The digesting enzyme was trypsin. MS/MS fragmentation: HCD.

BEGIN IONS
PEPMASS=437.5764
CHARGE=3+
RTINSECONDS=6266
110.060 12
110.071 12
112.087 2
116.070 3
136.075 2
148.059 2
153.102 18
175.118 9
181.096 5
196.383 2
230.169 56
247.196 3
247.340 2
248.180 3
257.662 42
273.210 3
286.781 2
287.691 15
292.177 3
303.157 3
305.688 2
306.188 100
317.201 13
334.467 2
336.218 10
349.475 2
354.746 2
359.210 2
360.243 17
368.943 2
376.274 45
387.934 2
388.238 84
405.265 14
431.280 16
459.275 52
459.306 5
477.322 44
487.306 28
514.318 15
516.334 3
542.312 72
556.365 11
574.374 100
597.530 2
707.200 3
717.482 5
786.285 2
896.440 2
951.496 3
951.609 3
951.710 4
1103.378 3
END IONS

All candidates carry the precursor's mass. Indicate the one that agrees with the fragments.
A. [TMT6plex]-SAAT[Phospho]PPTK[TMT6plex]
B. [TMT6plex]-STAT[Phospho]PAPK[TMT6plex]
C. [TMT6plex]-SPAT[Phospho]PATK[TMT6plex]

Selected: A, [TMT6plex]-SAAT[Phospho]PPTK[TMT6plex].

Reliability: 99%
Peaks accounted for: 230.169 -> tag ion, 287.691 -> y3 2+, 317.201 -> b1, 336.218 -> y4 2+, 360.243 -> a2, 376.274 -> y1, 388.238 -> b2, 431.280 -> a3, 459.275 -> b3, 459.306 -> y2-H2O, 477.322 -> y2, 542.312 -> b4-H3PO4, 556.365 -> y3-H2O, 574.374 -> y3